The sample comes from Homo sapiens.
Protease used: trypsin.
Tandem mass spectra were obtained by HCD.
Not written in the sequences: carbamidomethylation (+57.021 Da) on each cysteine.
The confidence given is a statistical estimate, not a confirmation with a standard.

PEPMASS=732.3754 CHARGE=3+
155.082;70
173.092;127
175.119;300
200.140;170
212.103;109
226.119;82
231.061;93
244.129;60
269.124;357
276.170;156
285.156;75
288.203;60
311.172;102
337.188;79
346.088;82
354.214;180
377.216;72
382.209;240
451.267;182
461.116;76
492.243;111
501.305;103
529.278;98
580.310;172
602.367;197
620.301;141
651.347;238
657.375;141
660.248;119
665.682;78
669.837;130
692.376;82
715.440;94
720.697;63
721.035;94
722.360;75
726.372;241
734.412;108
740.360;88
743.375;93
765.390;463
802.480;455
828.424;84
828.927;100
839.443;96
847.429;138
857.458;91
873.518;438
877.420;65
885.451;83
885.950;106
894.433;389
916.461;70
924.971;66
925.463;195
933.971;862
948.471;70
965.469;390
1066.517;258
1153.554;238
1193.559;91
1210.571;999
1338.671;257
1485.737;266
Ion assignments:
m/z 1210.571: y11
m/z 933.971: y17^2
m/z 765.390: y6
m/z 965.469: y8
m/z 894.433: y7
m/z 269.124: int. PNG
m/z 175.119: y1
m/z 1485.737: y13
m/z 1066.517: y9
m/z 1338.671: y12
m/z 726.372: precursor-18^3
m/z 382.209: int. PNGI
m/z 651.347: y5
m/z 1153.554: y10
m/z 925.463: y17-17^2
m/z 451.267: y3
m/z 580.310: y4
m/z 200.140: int. AK
m/z 276.170: int. FK
m/z 657.375: int. PNGIFK
m/z 669.837: y12^2
m/z 173.092: a2
m/z 212.103: int. PN
m/z 885.950: y16^2 13C
m/z 311.172: b3-18
m/z 828.927: y15^2 13C
m/z 529.278: int. PNGIF
m/z 839.443: b8-18
m/z 743.375: y13^2
m/z 857.458: b8
m/z 828.424: y15^2
m/z 885.451: y16^2
m/z 692.376: b7-18
m/z 665.682: y18^3
m/z 285.156: int. NGI
m/z 924.971: y17-18^2
m/z 288.203: y2
Match: EAKPNGIFKGSTAENAEYLR
Confidence in the match: 99%
Other contenders: n/a
Elemental formula: C96H151N27O32
Theoretical neutral mass: 2194.1018 Da
Share of listed intensity explained: 71%
Bond coverage: 17 of 19
From protein: Epidermal growth factor receptor (EGFR, P00533)
Position in protein: 1180-1199